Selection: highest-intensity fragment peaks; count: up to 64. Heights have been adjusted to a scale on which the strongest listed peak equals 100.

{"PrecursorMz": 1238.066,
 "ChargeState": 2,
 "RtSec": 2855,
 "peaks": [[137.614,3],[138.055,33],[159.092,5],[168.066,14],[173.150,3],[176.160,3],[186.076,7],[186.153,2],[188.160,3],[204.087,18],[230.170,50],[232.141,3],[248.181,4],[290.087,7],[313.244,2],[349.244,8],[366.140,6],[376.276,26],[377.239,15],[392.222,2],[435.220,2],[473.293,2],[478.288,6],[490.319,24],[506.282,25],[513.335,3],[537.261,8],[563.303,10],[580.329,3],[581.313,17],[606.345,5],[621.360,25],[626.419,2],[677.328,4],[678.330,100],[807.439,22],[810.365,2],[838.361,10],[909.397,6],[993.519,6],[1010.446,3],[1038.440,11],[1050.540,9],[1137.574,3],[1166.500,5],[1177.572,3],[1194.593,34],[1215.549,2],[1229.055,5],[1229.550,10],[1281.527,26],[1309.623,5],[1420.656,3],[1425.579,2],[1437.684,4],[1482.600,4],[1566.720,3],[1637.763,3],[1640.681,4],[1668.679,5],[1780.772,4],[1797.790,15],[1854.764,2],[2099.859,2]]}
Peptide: (+229.16)-FEGN(+0.98)C(+57.02)AEQDGSGWWMNK(+229.16) [99%]
Molecular formula: C102[13C]8H157N25[15N]2O34S2
Explained intensity: 77%
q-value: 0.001
Organism: Mus musculus
Observed mass: 2474.117 Da
Fragment ions: [(376.276, "y(1)"), (490.319, "y(2)"), (621.360, "y(3)"), (807.439, "y(4)"), (993.519, "y(5)"), (1050.540, "y(6)"), (1137.574, "y(7)"), (1194.593, "y(8)"), (1309.623, "y(9)"), (1437.684, "y(10)"), (1566.720, "y(11)"), (1637.763, "y(12)"), (1797.790, "y(13)"), (377.239, "b(1)"), (506.282, "b(2)"), (563.303, "b(3)"), (678.330, "b(4)"), (838.361, "b(5)"), (909.397, "b(6)"), (1038.440, "b(7)"), (1166.500, "b(8)"), (1281.527, "b(9)"), (1425.579, "b(11)"), (1482.600, "b(12)"), (1668.679, "b(13)"), (1854.764, "b(14)"), (2099.859, "b(16)"), (473.293, "y(2)-NH3"), (1177.572, "y(8)-NH3"), (1420.656, "y(10)-NH3"), (1780.772, "y(13)-NH3"), (349.244, "a(1)"), (478.288, "a(2)"), (810.365, "a(5)"), (1010.446, "a(7)"), (1640.681, "a(13)"), (1229.055, "precursor-H2O^2"), (1229.550, "precursor-NH3^2"), (159.092, "imm W"), (230.170, "whole tag")]

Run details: Sampled organism(s): Mus musculus. The sample: strain: NOD; fraction: HiRIEF fraction 02. The sample was digested using trypsin. Instrument: Q Exactive HF (fragmentation by HCD).